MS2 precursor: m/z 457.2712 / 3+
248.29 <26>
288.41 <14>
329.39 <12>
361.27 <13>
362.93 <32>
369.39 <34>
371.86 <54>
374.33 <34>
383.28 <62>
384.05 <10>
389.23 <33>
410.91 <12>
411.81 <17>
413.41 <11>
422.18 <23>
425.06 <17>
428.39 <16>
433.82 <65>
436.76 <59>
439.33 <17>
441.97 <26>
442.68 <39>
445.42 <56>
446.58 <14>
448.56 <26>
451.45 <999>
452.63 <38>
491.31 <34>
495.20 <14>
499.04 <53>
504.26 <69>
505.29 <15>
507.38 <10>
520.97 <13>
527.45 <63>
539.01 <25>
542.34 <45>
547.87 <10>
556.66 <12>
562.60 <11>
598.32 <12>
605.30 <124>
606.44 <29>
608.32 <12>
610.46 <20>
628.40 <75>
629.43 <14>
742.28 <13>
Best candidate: (tmt)-VVVTHTDITR
Certainty: secure
Elemental formula: C57[13C]4H105N16[15N]O18; Precursor mass error: -0.8 ppm; Share of listed intensity explained: 69%; Bond coverage: 5 of 9; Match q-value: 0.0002; Species: Paratrimastix pyriformis; Precursor neutral mass: 1368.792 Da; Order taken from the database: V1-V3, I8-R10
Ions assigned:
ion	m/z
y6^2+	371.86
b5^2+	383.28
y3	389.23
y7^2+	422.18
b6^2+	433.82
precursor-H2O^3+	451.45
b7^2+	491.31
y4	504.26
y4 iso1	505.29
b3	527.45
y5	605.30
y5 iso1	606.44
b4-H2O	610.46
b4	628.40
b4 iso1	629.43

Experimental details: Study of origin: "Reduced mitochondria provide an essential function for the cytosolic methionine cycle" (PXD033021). Sample: Paratrimastix pyriformis. Conditions of this sample: material: cells; tmt channels: differential centrifugation subcellular fractions (LOPIT). The digest was prepared with trypsin. Acquired on Orbitrap Fusion with CID. MS2 resolution: low (0.5 m/z tolerance).